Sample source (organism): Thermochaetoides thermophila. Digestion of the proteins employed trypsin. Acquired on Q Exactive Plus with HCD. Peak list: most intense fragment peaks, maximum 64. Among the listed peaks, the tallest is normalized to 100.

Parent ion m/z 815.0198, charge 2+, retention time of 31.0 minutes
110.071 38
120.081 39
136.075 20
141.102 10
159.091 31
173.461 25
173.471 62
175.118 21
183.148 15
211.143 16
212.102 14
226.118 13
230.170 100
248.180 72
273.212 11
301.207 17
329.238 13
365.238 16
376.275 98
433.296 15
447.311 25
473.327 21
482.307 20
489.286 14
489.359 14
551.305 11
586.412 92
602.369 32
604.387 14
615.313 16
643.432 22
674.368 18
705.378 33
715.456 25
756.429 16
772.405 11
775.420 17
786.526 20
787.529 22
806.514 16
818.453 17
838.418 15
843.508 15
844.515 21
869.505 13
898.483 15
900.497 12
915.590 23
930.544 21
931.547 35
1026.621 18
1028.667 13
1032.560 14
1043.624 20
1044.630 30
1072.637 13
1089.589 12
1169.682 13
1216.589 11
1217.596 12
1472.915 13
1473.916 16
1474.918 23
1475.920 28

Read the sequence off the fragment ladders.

Precursor: m/z 815.0198; charge: 2+; neutral mass: 1628.025 Da.

y ions in order from the C-terminus, measured from water plus a proton (19.018):
y1 376.275: +357.257 = K(+229.16)
y2 489.359: +113.084 = L/I
y3 586.412: +97.053 = P
y5 786.526: +200.114 = a gap, perhaps L/I + S, or T + V
Subtracting the last y ion from MH+: 842.51 = a stretch that the mass alone does not identify

b series, N-terminal residue first, counted from a proton (1.007):
b1 301.207: +300.200 = A with the terminal +229.16
b3 489.286: +188.079 = a gap, perhaps G + M, or S + T
b4 602.369: +113.083 = L/I
b5 715.456: +113.087 = L/I
b6 843.508: +128.052 = Q
b7 930.544: +87.036 = S
b8 1043.624: +113.080 = L/I
Spacing between the final b ion and MH+ minus water: 567.40 = a stretch that the mass alone does not identify

Putting the steps together: (+229.16)-A[188.079]LLQSLPLK(+229.16). This is not a full sequence. Any L could be I.

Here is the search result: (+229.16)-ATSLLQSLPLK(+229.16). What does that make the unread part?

TS weighs 188.080, for the gap of 188.079.
Total: 1628.028 Da calculated, 1628.025 Da from the precursor.

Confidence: secure
Matched peaks:
376.275  y1
489.359  y2
586.412  y3
786.526  y5
301.207  b1
489.286  b3
602.369  b4
715.456  b5
843.508  b6
930.544  b7
1043.624  b8
273.212  a1
806.514  precursor-NH3 2+
230.170  intact tag